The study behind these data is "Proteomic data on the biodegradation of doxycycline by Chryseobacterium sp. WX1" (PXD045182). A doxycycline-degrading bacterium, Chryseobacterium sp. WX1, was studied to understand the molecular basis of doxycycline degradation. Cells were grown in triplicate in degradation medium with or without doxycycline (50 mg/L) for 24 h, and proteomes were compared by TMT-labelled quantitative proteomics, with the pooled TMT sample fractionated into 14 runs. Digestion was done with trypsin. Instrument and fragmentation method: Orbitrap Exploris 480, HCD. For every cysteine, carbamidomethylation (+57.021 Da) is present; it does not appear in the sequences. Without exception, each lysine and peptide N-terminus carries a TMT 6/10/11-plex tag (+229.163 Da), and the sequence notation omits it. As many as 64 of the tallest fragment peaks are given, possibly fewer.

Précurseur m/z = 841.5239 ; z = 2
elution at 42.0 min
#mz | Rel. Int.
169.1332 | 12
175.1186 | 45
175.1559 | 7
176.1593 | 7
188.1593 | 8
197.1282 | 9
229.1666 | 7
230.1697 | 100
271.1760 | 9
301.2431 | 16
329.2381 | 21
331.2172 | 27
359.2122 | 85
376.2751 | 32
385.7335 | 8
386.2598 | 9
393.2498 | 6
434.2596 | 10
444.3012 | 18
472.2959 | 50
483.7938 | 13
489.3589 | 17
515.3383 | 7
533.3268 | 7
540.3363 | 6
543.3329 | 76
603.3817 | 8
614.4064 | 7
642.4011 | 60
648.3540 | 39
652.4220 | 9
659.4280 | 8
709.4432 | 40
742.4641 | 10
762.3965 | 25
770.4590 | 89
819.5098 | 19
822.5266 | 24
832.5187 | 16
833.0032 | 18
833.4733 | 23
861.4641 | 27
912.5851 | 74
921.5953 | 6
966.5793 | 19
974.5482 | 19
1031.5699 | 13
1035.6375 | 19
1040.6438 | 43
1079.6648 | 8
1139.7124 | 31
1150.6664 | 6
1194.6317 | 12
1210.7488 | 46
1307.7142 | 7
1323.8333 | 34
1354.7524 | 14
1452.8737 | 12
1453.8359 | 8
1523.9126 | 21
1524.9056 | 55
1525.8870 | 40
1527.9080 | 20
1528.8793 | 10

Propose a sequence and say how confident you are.
#1 EIAVQPVITTILR (prob. 0.99)

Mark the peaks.
169.1332 (int(PV-CO)) | 175.1186 (y1) | 197.1282 (int(PV)) | 230.1697 (intact tag) | 271.1760 (y2-NH3) | 331.2172 (a1) | 359.2122 (b1) | 444.3012 (a2) | 472.2959 (b2) | 515.3383 (a3) | 543.3329 (b3) | 603.3817 (y5) | 614.4064 (a4) | 642.4011 (b4) | 742.4641 (a5) | 770.4590 (b5) | 832.5187 (p-H2O(2+)) | 833.0032 (p-NH3(2+)) | 912.5851 (y8) | 966.5793 (b7) | 1040.6438 (y9) | 1079.6648 (b8) | 1139.7124 (y10) | 1210.7488 (y11) | 1323.8333 (y12)